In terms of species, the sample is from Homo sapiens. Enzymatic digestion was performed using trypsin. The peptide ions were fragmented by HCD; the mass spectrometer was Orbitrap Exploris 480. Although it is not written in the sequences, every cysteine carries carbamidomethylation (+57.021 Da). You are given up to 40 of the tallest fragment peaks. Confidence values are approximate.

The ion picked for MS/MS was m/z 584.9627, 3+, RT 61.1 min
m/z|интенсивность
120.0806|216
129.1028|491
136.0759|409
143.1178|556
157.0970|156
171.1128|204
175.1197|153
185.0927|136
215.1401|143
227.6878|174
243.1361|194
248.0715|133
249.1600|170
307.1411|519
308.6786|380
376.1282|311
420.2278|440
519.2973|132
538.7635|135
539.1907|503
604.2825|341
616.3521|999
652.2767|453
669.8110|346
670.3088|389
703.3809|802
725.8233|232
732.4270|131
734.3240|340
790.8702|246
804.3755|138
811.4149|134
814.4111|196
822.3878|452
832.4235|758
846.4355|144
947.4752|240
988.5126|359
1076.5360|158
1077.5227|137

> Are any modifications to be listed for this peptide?
The answer is no.

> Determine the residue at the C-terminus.
Lysine, K.

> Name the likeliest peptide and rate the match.
SCQYILGVESPVICK
Estimated probability: 99%

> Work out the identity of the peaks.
{"y1-H2O": 129.1028, "imm(Y)": 136.0759, "int. LG-CO": 143.1178, "int. GV": 157.0970, "int. LG": 171.1128, "int. SP": 185.0927, "b2": 248.0715, "y2": 307.1411, "y5²⁺": 308.6786, "b3": 376.1282, "y3": 420.2278, "y4": 519.2973, "b4": 539.1907, "y5": 616.3521, "b5": 652.2767, "y6": 703.3809, "b7-H2O": 804.3755, "y7-H2O": 814.4111, "b7": 822.3878, "y7": 832.4235, "y9": 988.5126}

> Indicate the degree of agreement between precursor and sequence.
We calculate m/z 584.9602, so the error is +4.4 ppm.

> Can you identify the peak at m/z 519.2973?
Ion y4 is the peak at m/z 519.2973: the last 4 residues (VICK), charge 1+.

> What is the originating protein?
Endoplasmic reticulum lectin 1 (ERLEC1, Q96DZ1), residues 454 to 468.